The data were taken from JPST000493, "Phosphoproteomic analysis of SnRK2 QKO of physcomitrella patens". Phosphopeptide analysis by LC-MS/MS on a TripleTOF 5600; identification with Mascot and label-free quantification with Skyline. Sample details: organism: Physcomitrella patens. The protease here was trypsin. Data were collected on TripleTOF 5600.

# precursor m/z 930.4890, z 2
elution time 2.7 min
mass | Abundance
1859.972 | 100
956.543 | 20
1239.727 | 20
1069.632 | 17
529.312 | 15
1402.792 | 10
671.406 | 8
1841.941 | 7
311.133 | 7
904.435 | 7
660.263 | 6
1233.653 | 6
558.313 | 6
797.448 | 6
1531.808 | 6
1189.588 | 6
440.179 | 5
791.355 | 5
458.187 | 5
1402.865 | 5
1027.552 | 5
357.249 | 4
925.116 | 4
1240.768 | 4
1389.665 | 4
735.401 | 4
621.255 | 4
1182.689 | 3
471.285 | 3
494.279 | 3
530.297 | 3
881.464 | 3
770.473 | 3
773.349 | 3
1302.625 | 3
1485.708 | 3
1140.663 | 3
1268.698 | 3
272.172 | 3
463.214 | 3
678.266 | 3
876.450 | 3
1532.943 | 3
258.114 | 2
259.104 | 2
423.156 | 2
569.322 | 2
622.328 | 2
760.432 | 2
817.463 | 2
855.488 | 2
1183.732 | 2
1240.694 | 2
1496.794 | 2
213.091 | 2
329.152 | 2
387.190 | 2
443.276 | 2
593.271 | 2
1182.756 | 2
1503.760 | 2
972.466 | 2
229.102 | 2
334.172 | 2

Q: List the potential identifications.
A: EAQEYGLIDAVISNPLK (confident, 99%)

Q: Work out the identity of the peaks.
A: 311.133 is b3-H2O; 357.249 is y3; 440.179 is b4-H2O; 458.187 is b4; 463.214 is internal EYGL; 471.285 is y4; 621.255 is b5; 660.263 is b6-H2O; 671.406 is y6; 678.266 is b6; 770.473 is y7; 773.349 is b7-H2O; 791.355 is b7; 904.435 is b8; 956.543 is y9; 1069.632 is y10; 1182.689 is y11; 1189.588 is b11; 1239.727 is y12; 1389.665 is b13; 1402.792 is y13; 1485.708 is b14-H2O; 1503.760 is b14; 1531.808 is y14; 1859.972 is prec

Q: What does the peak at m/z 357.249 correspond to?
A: The peak at m/z 357.249 is the ion y3, which here means the last 3 residues (PLK), charge 1+.